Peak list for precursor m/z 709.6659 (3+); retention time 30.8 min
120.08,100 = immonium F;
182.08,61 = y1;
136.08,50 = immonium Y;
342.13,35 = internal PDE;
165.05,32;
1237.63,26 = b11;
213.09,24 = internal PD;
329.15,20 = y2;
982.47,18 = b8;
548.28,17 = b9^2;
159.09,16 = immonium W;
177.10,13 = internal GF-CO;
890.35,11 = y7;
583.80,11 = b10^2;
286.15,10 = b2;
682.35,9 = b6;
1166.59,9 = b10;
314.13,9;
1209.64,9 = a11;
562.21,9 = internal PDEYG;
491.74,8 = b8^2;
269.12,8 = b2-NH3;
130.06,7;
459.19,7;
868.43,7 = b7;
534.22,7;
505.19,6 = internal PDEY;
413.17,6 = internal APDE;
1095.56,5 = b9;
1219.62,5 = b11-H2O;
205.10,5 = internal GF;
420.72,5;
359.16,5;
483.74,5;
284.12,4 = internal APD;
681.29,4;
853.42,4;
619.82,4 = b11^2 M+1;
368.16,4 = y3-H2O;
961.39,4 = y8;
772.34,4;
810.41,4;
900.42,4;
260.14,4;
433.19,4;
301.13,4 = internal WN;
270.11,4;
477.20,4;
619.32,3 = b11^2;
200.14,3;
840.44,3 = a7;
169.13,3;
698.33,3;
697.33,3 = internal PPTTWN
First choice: ERPPTTWNLAAPDEYGFY [0.99]
PTMs: none
Elemental formula: C99H135N23O30
Calculated monoisotopic mass: 2125.9745 Da
Cleavages seen: 9 of 17
Source protein: Protein-methionine-sulfoxide reductase catalytic subunit MsrP (msrP, Q8XB74)
Taxon: Escherichia coli
Observed mass: 2125.976 Da
Cleavage: one end was not made by the enzyme
Stretches of unproven order: E1-R2, P3-T6, P12-G16

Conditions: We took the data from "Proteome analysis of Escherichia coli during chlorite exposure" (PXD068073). Organism of origin: Escherichia coli. For digestion, trypsin was used. Acquisition was done on Orbitrap Astral.